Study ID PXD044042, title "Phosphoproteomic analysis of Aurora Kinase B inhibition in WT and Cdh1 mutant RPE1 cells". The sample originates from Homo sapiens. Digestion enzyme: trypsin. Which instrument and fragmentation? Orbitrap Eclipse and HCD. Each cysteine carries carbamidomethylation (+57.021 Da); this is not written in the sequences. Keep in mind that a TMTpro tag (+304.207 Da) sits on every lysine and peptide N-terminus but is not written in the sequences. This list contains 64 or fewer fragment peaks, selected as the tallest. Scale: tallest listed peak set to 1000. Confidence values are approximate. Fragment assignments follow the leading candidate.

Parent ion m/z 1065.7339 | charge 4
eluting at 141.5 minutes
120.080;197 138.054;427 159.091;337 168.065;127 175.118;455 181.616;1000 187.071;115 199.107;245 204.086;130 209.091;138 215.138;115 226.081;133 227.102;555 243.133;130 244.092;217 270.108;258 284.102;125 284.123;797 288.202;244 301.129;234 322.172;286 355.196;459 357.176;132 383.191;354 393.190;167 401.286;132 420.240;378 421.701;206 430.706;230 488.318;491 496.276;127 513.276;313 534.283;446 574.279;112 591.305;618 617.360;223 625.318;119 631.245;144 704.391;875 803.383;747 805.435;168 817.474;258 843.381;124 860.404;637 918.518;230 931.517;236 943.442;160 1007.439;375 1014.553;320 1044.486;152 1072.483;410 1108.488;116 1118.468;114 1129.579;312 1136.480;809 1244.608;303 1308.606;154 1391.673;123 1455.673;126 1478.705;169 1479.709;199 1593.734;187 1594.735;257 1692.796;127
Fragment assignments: y1 (175.118), y2 (288.202), y3 (401.286), y4 (488.318), y5 (617.360), y6 (704.391), y7 (817.474), y8 (931.517), y11 (1308.606), y12 (1455.673), b1 (420.240), b2 (534.283), b3 (591.305), b5 (803.383), b6 (860.404), b7 (1007.439), b8 (1136.480), y9-CH4SO (1014.553), y10-CH4SO (1129.579), y11-CH4SO (1244.608), y12-CH4SO (1391.673), y13-CH4SO (1478.705), y14-CH4SO (1593.734), y15-CH4SO (1692.796), b3-NH3 (574.279), b6-NH3 (843.381), b7-CH4SO (943.442), b8-CH4SO (1072.483), b8-H2O (1118.468), a8 (1108.488), int EG (187.071), int EP-CO (199.107), int EP-H2O (209.091), int IE-CO (215.138), int NE-H2O (226.081), int EP (227.102), int IE (243.133), int NE (244.092), int GPD (270.108), int PEG (284.123), int NW (301.129), int NEI (357.176), int PEGV (383.191), int PEGVI (496.276), int PEGVIE (625.318), imm F (120.080), imm W (159.091), y13-CH4SO isotope (1479.709), y14-CH4SO isotope (1594.735)
Sequences that fit: {"DNGPDGM(+15.99)EPEGVIESNWNEIVDSFDDM(+15.99)NLSESLLR": "99%"}
PTMs: oxidation on M7 and oxidation on M27
Molecular formula: C173[13C]7H276N44[15N]2O69S2
Taxon: Homo sapiens
Order taken from the database: P4-D5, P9-S23, D25-M27